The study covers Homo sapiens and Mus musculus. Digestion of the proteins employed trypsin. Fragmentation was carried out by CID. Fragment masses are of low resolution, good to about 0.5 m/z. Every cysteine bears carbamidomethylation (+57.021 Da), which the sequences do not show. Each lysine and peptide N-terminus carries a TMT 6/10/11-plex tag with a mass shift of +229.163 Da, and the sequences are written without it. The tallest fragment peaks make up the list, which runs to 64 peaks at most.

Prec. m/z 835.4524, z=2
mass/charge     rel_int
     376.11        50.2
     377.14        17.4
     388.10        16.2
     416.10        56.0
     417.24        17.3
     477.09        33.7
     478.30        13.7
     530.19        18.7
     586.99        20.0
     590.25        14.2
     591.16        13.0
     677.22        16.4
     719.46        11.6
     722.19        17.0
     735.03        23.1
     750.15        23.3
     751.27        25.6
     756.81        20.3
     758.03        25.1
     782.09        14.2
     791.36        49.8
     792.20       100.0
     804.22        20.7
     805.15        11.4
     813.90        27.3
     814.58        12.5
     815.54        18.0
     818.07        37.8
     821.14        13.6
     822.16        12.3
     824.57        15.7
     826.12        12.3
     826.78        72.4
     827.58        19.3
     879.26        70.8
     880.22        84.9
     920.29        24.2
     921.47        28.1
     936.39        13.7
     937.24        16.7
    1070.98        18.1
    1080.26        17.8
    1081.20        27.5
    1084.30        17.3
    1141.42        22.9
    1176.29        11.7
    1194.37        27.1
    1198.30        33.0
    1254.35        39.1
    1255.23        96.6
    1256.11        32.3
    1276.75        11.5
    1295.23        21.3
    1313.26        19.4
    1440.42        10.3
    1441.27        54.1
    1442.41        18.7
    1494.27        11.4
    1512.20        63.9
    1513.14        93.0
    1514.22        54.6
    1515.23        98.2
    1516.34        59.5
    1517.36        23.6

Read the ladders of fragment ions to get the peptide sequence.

Since the precursor at m/z 835.4524 has charge 2+, its neutral mass is 1668.890 Da.

y series, reading in from the C-terminus, initial value water plus a proton (19.018):
y1 376.11: +357.09 = K(+229.16)
y2 477.09: +100.98 = T
y3 590.25: +113.16 = L/I
y4 677.22: +86.97 = S
y? 791.36: +114.14 = a mass that would fit N, or G + G
y? 920.29: +128.93 = E
y? 1254.35: +334.06 = a gap of unknown composition
Mass difference, last y ion to MH+: 415.55 = W with the terminal +229.16

Beginning at a proton (1.007), read the b ions from the N-terminus:
b1 416.10: +415.09 = W with the terminal +229.16
b? 530.19: +114.09 = a mass that would fit N, or G + G
b? 750.15: +219.96 = tentatively G + Y, order unknown
b? 879.26: +129.11 = E
b? 936.39: +57.13 = G
b? 1080.26: +143.87 = tentatively G + S, order unknown
Difference between MH+ less water and the last b ion: 571.63 = a gap of unknown composition

Joining the ladders at b 936.39 and y 677.22: 57.29 = G

Together the steps give W[gap 114.09][gap 219.96]EGGSLTK, with each open stretch written as its mass. Each L may be isoleucine.

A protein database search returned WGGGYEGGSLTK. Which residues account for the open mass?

114.09 Da is GG, whose residues add up to 114.043.
219.96 Da is GY, whose residues add up to 220.085.
Total: 1668.888 Da calculated, 1668.890 Da from the precursor.

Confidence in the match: secure
Peak identities: 376.11 is y1, 377.14 is y1 isotope, 388.10 is a1, 416.10 is b1, 417.24 is b1 isotope, 477.09 is y2, 530.19 is b3, 590.25 is y3, 677.22 is y4, 722.19 is a5, 750.15 is b5, 791.36 is y6, 826.78 is parent-H2O²⁺, 879.26 is b6, 920.29 is y7, 936.39 is b7, 1080.26 is b9, 1254.35 is y11